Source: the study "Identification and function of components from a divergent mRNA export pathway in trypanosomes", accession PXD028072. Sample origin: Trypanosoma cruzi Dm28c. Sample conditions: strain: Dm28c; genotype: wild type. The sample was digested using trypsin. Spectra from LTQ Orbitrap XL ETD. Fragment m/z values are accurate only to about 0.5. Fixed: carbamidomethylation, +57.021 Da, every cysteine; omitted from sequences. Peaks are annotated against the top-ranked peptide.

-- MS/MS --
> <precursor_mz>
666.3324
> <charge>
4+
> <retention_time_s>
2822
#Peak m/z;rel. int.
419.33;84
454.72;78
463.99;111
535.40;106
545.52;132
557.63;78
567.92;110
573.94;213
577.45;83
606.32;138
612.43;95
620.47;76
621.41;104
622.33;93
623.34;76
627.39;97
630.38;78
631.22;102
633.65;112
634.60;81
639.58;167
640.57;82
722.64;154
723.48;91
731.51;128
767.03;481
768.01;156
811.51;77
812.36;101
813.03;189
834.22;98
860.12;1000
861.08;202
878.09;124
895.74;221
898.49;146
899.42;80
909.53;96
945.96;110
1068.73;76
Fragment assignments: y5 = 535.40, y7 = 811.51, y8 = 898.49, y10 = 1068.73, y13++ = 731.51, y14++ = 767.03, y15++ = 860.12, y15+++ = 573.94, y16++ = 895.74, y17++ = 945.96, y6-H2O = 630.38, y17+++ or y6-NH3 = 631.22, y8 isotope = 899.42
Interpretation: QVSKEEATAWAQQHGISYIETSAK, probability 90%
PTMs: none; Chemical formula: C116H180N32O40; Theoretical neutral mass: 2661.3035 Da; Mass error: -1.1 ppm; Explained intensity: 48%; Bonds covered: 9 of 23; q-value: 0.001; Protein match: Rab1 small GTP-binding protein (TCDM_03326, V5DKQ7); Position in protein: 235-258; Protein's organism: Trypanosoma cruzi; Residues whose order the peaks leave open: Q1-A7, Q12-H14, G15-I16, Y18-I19, E20-K24